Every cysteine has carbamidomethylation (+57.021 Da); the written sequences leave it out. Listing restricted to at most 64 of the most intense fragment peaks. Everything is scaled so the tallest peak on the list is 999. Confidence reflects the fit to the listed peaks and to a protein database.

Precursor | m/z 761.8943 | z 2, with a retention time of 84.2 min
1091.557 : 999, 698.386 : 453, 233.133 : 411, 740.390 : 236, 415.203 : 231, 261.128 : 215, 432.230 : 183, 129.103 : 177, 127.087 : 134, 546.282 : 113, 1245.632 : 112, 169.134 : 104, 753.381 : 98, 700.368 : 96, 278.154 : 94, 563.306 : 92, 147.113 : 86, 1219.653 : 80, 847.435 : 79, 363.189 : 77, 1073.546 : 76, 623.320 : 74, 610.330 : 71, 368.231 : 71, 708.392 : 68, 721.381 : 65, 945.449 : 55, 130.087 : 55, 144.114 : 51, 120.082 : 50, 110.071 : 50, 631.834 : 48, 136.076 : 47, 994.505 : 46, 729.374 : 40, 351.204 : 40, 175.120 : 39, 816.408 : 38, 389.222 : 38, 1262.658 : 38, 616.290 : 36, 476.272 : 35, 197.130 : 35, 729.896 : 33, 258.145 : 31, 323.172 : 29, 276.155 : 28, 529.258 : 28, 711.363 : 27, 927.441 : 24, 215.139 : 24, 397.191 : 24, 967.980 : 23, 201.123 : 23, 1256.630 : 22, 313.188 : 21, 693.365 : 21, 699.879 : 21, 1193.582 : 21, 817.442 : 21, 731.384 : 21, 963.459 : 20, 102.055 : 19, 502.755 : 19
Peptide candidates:
#1 (carb)-M(ox)IKPFFHSLSEK (fair)
#2 M(ox)IK(carb)PFFHSLSEK (speculative)
The fragments leave the site open.
Protein: Thioredoxin (TXN, P10599); Protein's organism: Homo sapiens; Neutral mass: 1521.774 Da
Peak labels (top candidate): 147.113 y1, 276.155 y2, 363.189 y3, 476.272 y4, 563.306 y5, 700.368 y6, 847.435 y7, 994.505 y8, 1091.557 y9, 546.282 y9^2, 1219.653 y10, 610.330 y10^2, 432.230 b3, 129.103 y1-18, 130.087 y1-17, 258.145 y2-18, 1073.546 y9-18, 368.231 b3-64, 415.203 b3-17, 729.896 parent-64^2, 753.381 parent-17^2, 201.123 internal-SL, 529.258 internal-PFFH, 616.290 internal-PFFHS, 729.374 internal-PFFHSL, 102.055 Imm-E, 110.071 Imm-H, 120.082 Imm-F

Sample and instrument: Taxonomy: Homo sapiens. Sample conditions: material: saliva; clinical group: healthy; fraction: 8. Proteins were digested with trypsin. Fragmented by HCD.